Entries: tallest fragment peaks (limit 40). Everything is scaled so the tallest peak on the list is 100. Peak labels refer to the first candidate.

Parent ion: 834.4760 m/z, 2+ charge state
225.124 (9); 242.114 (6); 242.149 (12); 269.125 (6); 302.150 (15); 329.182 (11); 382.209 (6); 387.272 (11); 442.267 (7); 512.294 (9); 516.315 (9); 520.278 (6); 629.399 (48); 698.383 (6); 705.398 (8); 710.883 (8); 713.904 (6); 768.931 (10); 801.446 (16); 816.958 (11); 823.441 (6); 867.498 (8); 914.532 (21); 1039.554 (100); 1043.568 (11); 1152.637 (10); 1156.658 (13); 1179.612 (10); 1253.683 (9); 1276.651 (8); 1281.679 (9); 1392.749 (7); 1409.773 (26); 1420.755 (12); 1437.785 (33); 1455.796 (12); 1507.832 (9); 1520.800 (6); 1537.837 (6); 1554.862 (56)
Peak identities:
y3 387.272
y4 516.315
y5 629.399
y7 801.446
y8 914.532
y9 1043.568
y10 1156.658
y13(2+) 713.904
y14 1554.862
b2 242.149
b5 512.294
b8 867.498
b10 1039.554
b10(2+) 520.278
b11 1152.637
b12 1281.679
b13 1437.785
b14(2+) 768.931
y13-17 1409.773
y13-17(2+) 705.398
y14-17 1537.837
b2-17 225.124
b13-17 1420.755
b13-17(2+) 710.883
a12 1253.683
Assignment: IQGGRLEIGDIERVL
Conf.: 0.99
Modifications: none; Theoretical neutral mass: 1666.9366 Da; Precursor mass error: +0.5 ppm; Backbone bonds with an ion: 11 of 14; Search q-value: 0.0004; Protein match: Vitellogenin-6 (vit-6, P18948); Measured neutral mass: 1666.937 Da; Residues whose order the peaks leave open: G3-R5, G9-D10

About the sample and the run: Source species: Caenorhabditis elegans. Conditions of this sample: strain: syp-4::ha(ie29); gfp::cosa-1(meIs8); genotype: HA-tagged SYP-4, GFP-tagged COSA-1; material: meiotic nuclei from germline; time: young adult (48 hours after L1); medium: peptone-enriched nematode growth medium with E. coli OP50; treatment: bait: anti-HA antibody (SYP-4::HA); extract: anti-HA immunoprecipitation, in-gel digestion. For digestion, chymotrypsin was used.